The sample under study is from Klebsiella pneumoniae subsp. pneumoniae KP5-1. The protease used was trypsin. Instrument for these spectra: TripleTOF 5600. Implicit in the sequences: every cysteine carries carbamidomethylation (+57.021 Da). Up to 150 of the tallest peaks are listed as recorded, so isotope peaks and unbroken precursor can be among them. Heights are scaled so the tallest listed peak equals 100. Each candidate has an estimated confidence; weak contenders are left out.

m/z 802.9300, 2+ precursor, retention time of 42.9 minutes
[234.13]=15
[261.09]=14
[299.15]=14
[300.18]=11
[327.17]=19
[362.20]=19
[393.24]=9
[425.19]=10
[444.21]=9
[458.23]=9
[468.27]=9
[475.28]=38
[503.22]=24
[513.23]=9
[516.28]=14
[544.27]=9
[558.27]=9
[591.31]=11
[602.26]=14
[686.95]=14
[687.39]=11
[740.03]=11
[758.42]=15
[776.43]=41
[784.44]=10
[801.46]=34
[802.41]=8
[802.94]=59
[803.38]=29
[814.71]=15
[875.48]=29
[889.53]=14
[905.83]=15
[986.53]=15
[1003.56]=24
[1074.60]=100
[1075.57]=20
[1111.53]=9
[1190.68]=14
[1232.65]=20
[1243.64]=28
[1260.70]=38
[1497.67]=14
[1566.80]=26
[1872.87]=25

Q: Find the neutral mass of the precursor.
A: That works out to 1603.845 Da: (m/z − 1.00728) × 2.

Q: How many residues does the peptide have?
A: It has 15 residues.

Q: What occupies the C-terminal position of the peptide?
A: K = lysine.

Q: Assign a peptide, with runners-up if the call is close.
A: SGSLWAQVTSILQSK (confidence 99%)

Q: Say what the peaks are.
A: 1074.60 [y10+], 802.94 [p++], 776.43 [y7+], 475.28 [y4+], 1260.70 [y11+], 875.48 [y8+], 1243.64 [b12+], 1003.56 [y9+], 362.20 [y3+], 327.17 [b4-H2O+], 758.42 [y7-H2O+], 986.53 [y9-NH3+], 602.26 [b6+], 687.39 [y12++], 513.23 [b5-H2O+], 444.21 [internal GSLW], 458.23 [internal SLWA]

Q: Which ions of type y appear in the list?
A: y3, y4, y7, y8, y9, y10, y11 and y12.

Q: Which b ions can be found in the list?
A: b6 and b12.

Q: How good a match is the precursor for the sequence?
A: Against the calculated m/z of 802.9358, the error is -7.2 ppm.